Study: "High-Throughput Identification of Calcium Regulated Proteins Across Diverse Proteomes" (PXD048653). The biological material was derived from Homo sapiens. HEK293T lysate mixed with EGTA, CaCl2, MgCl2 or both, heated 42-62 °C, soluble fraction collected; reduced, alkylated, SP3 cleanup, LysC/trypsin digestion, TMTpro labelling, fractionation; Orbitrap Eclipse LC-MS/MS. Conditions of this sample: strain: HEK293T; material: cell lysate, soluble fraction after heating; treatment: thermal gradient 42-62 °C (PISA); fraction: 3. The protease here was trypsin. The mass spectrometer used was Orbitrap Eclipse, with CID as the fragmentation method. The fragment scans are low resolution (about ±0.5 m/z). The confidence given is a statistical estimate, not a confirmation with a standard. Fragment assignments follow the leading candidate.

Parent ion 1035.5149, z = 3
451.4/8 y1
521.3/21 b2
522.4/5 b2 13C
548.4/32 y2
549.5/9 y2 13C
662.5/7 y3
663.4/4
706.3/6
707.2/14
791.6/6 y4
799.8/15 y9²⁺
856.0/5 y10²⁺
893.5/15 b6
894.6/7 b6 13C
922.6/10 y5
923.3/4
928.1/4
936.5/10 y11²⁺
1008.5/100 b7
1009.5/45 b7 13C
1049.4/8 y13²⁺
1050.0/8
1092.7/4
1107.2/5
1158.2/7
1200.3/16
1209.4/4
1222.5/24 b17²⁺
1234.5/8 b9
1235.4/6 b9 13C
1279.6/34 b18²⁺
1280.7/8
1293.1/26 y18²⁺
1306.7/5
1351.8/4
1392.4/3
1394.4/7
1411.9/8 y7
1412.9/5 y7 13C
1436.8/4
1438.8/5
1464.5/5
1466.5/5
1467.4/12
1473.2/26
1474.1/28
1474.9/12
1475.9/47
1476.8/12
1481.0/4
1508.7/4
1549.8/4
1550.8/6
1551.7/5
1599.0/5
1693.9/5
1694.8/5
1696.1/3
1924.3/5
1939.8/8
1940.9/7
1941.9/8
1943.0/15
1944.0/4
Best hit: (tmtpro)-TDGEGEDPEC(cam)LGEGK(tmtpro)MENPK(tmtpro) - 0.99
Modified residues: a TMTpro tag on the N-terminus, carbamidomethylation on C10, a TMTpro tag on K15 and a TMTpro tag on K20
Precursor mass error: -1.0 ppm
Protein match: Immunity-related GTPase family Q protein (IRGQ, Q8WZA9)
Protein positions: 331-350
Protein's organism: Homo sapiens
Order taken from the database: T1-D2, G3-E6, P8-E9, G12-E13, G14-K15